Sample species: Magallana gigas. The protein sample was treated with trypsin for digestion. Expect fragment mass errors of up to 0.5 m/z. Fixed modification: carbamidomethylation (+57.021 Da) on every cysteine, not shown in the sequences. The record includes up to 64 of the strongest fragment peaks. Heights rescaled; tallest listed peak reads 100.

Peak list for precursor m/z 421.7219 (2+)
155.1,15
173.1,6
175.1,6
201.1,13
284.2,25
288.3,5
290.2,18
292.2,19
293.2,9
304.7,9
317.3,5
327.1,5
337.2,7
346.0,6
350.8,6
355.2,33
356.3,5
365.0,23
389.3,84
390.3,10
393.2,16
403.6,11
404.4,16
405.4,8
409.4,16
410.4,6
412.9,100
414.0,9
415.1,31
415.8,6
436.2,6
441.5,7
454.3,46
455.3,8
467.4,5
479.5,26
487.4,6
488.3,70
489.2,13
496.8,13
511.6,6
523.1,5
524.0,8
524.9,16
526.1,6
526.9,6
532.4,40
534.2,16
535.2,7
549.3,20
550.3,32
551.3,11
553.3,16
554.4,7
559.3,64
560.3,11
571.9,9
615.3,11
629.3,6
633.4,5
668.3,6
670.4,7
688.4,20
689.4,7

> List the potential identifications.
GPEAVVDR, probability 0.99

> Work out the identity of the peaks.
b2 (155.1); y1 (175.1); b3 (284.2); y2 (290.2); b4-H2O (337.2); b4 (355.2); b4 iso1 (356.3); y3 (389.3); y3 iso1 (390.3); y7++ (393.2); precursor-H2O++ (412.9); b5-H2O (436.2); b5 (454.3); b5 iso1 (455.3); y4 (488.3); y4 iso1 (489.2); b6 (553.3); b6 iso1 (554.4); y5 (559.3); y5 iso1 (560.3); b7 (668.3); y6-H2O (670.4); y6 (688.4); y6 iso1 (689.4)

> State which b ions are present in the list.
b2, b3, b4, b5, b6 and b7.

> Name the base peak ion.
For m/z 412.9, the assignment is precursor-H2O++: the whole peptide after loss of water.